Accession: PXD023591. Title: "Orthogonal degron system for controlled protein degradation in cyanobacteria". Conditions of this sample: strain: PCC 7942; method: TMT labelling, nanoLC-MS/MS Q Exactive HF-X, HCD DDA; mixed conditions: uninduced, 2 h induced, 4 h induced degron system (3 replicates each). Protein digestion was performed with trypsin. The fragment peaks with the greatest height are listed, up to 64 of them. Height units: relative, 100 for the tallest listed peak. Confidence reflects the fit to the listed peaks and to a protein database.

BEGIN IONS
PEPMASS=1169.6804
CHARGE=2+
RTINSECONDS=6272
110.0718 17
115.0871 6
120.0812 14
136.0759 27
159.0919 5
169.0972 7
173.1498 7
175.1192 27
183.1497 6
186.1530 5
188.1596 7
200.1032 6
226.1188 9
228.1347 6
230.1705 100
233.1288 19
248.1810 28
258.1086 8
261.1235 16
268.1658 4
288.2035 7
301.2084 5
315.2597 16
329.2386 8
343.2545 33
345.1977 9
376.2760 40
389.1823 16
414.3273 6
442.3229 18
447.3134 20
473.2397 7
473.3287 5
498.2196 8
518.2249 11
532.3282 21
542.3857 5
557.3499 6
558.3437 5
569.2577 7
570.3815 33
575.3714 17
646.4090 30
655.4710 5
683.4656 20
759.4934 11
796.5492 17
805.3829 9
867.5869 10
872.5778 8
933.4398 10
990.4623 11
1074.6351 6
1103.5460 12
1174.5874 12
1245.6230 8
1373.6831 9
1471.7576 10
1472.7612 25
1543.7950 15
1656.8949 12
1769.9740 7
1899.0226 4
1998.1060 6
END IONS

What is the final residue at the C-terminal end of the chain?
That is arginine (R).

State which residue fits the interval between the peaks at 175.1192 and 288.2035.
It works out to 113.0843, which fits leucine or isoleucine (L/I) (residue mass 113.0841).

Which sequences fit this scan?
[TMT6plex]-LVQILAPQGTQEAIDMILR - firm, 99%

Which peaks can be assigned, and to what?
- 230.1705: whole tag
- 570.3815: b3
- 343.2545: b1
- 175.1192: y1
- 532.3282: y4
- 683.4656: b4
- 442.3229: b2
- 796.5492: b5
- 315.2597: a1
- 1471.7576: y13
- 867.5869: b6
- 473.2397: internal-IDMI
- 288.2035: y2
- 414.3273: a2
- 542.3857: a3
- 655.4710: a4

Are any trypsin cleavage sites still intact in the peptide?
No missed cleavages.